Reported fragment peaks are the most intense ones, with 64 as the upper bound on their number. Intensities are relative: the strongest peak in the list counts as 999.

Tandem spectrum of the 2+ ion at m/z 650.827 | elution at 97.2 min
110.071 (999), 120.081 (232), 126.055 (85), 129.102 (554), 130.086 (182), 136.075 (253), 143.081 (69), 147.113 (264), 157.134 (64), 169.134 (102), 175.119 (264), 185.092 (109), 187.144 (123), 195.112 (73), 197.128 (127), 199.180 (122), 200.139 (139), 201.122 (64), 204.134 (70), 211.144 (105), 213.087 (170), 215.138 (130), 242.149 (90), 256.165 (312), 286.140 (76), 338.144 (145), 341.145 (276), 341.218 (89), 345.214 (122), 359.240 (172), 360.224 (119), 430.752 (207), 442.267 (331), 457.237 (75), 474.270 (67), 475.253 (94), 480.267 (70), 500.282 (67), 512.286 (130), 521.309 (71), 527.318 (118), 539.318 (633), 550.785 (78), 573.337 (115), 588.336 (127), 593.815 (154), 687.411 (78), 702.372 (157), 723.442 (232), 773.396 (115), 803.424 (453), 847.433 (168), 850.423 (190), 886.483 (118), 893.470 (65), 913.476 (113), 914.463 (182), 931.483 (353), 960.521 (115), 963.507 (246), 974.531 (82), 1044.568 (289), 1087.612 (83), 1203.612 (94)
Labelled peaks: 147.113 = y1+ +K; 360.224 = y3+ +NV; 475.253 = y4+ +D; 588.336 = y5+ +L; 687.411 = y6+ +V; 847.433 = y7+ +C[Carbamidomethyl]; 960.521 = y8+ +L; 1203.612 = y10+ +DQ; 213.087 = b2+ +PD; 341.145 = b3+ +Q; 129.102 = y1-H2O+; 130.086 = y1-NH3+; 457.237 = y4-H2O+; 185.092 = a2+
Peptide candidates:
1. PDQLC[Carbamidomethyl]VLDNVK (0.99)
Mods: carbamidomethylation on C5
Chemical formula: C55H93N15O19S
Monoisotopic mass: 1299.6493 Da
Bond coverage: 9 of 10
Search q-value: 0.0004
Protein match: HEAT repeat-containing protein 3 (Heatr3, Q8BQM4)
Location: 650-660
Protein's organism: Mus musculus
Observed mass: 1299.639 Da
Order not fixed by the main ion series: N9-V10

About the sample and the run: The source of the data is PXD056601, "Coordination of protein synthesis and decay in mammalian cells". The material is from Mus musculus. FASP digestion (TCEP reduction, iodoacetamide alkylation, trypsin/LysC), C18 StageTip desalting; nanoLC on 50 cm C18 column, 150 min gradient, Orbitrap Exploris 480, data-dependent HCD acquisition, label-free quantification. Protein cleavage by trypsin. The spectra come from Orbitrap Exploris 480, and fragmentation was by HCD.